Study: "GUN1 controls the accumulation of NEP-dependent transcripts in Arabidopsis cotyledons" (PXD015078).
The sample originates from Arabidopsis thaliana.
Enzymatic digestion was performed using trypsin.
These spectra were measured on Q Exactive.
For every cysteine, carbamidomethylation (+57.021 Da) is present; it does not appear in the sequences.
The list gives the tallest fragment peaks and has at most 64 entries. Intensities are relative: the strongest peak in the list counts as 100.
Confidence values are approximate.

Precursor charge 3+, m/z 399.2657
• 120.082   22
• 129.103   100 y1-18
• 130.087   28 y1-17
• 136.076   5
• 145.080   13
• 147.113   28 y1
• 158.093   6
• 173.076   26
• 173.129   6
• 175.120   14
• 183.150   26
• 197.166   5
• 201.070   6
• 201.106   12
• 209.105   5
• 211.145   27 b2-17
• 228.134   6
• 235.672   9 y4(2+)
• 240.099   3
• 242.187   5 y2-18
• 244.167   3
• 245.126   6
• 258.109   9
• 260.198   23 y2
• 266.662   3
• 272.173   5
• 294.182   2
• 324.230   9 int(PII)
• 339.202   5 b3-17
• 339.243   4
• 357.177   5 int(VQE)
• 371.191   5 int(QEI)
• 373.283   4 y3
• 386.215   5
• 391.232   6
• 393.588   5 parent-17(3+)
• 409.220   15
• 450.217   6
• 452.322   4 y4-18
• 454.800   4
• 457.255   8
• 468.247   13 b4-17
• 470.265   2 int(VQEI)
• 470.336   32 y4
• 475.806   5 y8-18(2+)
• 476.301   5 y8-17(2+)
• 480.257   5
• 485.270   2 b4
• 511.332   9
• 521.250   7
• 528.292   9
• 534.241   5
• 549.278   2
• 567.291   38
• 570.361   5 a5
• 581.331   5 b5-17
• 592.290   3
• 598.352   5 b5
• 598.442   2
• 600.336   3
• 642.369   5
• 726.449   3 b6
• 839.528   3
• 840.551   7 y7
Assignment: KVQEIKPIIK (firm, 99%)
Calculated monoisotopic mass: 1194.7700 Da
Mass error: +4.4 ppm
Bonds covered: 7 of 9
Stretches of unproven order: K1-Q3